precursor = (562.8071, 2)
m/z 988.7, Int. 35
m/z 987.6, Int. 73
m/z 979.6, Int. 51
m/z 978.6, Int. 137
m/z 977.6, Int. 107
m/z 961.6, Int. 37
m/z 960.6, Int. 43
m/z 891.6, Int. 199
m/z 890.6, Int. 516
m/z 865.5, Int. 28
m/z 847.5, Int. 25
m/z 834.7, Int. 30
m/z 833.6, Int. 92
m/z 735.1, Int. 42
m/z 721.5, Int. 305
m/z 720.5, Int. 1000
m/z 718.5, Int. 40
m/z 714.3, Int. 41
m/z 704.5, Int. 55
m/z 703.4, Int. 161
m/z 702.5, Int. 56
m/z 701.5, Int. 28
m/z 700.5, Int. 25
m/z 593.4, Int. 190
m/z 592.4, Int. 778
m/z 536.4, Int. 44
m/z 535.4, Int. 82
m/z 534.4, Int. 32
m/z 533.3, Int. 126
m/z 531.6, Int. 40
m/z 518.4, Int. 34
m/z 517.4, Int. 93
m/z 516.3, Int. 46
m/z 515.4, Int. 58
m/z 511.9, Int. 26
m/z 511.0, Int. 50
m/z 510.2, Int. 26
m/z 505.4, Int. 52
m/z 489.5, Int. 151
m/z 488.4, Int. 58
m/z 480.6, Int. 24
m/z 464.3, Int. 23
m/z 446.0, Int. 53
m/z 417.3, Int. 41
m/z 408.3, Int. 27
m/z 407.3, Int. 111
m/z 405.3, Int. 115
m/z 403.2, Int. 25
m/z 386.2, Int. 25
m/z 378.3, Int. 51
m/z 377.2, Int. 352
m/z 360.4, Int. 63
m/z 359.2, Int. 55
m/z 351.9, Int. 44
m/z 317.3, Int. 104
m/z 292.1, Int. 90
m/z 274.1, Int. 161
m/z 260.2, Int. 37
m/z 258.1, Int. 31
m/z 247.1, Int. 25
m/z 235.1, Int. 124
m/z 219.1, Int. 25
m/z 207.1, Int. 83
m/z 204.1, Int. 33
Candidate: FSGIQGQFIK
Assignment confidence: 99%
Matched intensity: 81%
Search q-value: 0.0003
Observed mass: 1123.600 Da
Interpreted peaks: 207.1 (a2), 235.1 (b2), 260.2 (y2), 274.1 (b3-H2O), 292.1 (b3), 377.2 (a4), 405.3 (b4), 407.3 (y3), 408.3 (y3 iso1), 417.3 (y7^2), 489.5 (y9^2), 515.4 (b5-H2O), 517.4 (y4-H2O), 533.3 (b5), 534.4 (b5 iso1), 535.4 (y4), 592.4 (y5), 593.4 (y5 iso1), 702.5 (y6-H2O), 703.4 (y6-NH3), 704.5 (y6-NH3 iso1), 718.5 (b7), 720.5 (y6), 721.5 (y6 iso1), 833.6 (y7), 834.7 (y7 iso1), 847.5 (b8-H2O), 865.5 (b8), 890.6 (y8), 891.6 (y8 iso1), 977.6 (y9), 978.6 (b9), 979.6 (b9 iso1)

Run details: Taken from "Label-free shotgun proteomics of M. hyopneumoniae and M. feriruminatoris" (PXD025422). The study's record names Mesomycoplasma hyopneumoniae 232 and Mycoplasma feriruminatoris. Conditions of this sample: strain: 232; material: cells; medium: Hayflick medium without glucose with 0.5% sodium pyruvate; time: 48 h growth. Proteolytic enzyme: trypsin. Which instrument and fragmentation? LTQ Orbitrap Velos and CID. Fragment tolerance: 0.5 m/z.